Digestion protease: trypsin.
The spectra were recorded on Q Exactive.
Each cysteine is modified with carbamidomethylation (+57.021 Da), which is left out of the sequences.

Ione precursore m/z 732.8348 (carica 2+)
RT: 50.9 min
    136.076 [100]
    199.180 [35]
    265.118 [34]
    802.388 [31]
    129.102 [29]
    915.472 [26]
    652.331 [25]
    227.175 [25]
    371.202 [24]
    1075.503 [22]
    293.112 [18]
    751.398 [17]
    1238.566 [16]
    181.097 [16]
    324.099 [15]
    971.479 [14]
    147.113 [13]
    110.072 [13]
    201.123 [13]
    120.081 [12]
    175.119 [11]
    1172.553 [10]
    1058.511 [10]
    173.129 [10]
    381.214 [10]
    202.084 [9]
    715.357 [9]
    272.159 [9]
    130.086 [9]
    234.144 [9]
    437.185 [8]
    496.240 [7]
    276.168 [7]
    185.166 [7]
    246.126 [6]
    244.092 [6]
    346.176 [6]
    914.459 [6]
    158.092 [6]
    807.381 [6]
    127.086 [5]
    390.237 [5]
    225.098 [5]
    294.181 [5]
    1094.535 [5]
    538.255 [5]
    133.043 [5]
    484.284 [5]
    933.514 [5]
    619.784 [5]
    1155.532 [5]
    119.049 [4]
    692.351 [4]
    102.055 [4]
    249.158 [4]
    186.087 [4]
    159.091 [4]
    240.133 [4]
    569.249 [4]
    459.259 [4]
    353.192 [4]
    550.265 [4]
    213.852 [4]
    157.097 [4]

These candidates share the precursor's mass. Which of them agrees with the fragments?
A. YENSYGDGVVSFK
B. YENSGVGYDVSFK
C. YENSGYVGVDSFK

C.

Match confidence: 99%
Explained peaks: y1 +K (147.113), y2 +F (294.181), y3 +S (381.214), y4 +D (496.240), y6 +GV (652.331), y7 +V (751.398), y8 +Y (914.459), y9 +G (971.479), y10 +S (1058.511), y11 +N (1172.553), b2 +YE (293.112), y1-18 (129.102), y1-17 (130.086), y2-18 (276.168), y11-17 (1155.532), a2 (265.118), E immonium (102.055), F immonium (120.081), Y immonium (136.076)
Probably co-isolated: LLYCISCAIHSK (2+, m/z 732.87): b2 (227.175), y2 (234.144), y3 (371.202), b3 (390.237), y4 (484.284), b4 (550.265), y6 (715.357), y7 (802.388), y8 (915.472), y9 (1075.503), b9 (1094.535), y10 (1238.566)